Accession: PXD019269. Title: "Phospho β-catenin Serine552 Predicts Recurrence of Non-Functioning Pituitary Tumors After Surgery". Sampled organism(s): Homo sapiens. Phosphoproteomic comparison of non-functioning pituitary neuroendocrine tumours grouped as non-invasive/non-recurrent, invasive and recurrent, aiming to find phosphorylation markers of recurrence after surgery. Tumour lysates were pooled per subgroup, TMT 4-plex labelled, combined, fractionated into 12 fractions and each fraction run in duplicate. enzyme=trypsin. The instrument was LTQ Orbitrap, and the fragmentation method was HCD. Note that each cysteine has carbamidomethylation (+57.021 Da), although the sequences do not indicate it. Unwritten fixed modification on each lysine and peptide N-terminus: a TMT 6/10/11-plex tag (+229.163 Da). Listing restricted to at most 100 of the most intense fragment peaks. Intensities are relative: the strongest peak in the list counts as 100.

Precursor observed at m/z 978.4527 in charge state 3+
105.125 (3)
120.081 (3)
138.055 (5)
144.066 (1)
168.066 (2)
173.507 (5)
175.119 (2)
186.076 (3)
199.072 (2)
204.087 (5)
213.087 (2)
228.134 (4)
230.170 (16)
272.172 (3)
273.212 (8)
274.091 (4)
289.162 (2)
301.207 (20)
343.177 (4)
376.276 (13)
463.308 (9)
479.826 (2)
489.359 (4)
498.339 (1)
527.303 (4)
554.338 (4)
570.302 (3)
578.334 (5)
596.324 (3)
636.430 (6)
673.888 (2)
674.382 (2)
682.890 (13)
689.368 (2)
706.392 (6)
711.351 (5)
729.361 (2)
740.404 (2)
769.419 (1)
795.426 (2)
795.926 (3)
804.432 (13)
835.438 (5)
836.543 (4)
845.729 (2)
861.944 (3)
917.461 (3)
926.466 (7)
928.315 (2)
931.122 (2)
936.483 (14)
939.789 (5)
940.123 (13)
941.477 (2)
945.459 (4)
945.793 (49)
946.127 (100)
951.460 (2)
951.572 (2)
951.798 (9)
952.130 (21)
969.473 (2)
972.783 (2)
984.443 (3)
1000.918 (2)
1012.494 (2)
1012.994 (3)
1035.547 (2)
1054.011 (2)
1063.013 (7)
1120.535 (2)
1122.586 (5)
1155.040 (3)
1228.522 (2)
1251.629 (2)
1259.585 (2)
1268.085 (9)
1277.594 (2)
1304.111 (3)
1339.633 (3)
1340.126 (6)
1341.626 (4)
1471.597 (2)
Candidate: APESDT(ph)GDEDQDQERDTVFLK
Assignment confidence: possible
Not ruled out: APES(ph)DTGDEDQDQERDTVFLK, possible
Same sequence; the site is what is uncertain.
Source protein: Band 4.1-like protein 1 (EPB41L1, Q9H4G0)
Measured neutral mass: 2932.336 Da
Marked peaks for the first candidate:
Imm-F	120.081
whole tag	230.170
a(1)	273.212
b(1)	301.207
y(1)	376.276
y(2)	489.359
b(3)	527.303
y(7)++	554.338
b(4)-H2O	596.324
y(3)	636.430
y(9)-H2O++	673.888
y(9)-NH3++	674.382
y(9)++	682.890
b(5)-H2O	711.351
b(5)	729.361
y(10)++	740.404
y(11)-H2O++	795.426
y(11)-NH3++	795.926
y(11)++	804.432
y(5)	836.543
y(12)++	861.944
y(13)-H2O++	917.461
y(13)++	926.466
precursor-H3PO4+++	945.793
precursor-H3PO4+++ M+1	946.127
y(6)	951.572
precursor-NH3+++	972.783
b(8)-H3PO4	984.443
y(15)++	1012.494
y(15)++ M+1	1012.994
y(16)-H3PO4++	1054.011
y(18)-H3PO4++	1155.040
b(10)-H3PO4	1228.522
y(20)-H3PO4++	1268.085
b(12)-H3PO4	1471.597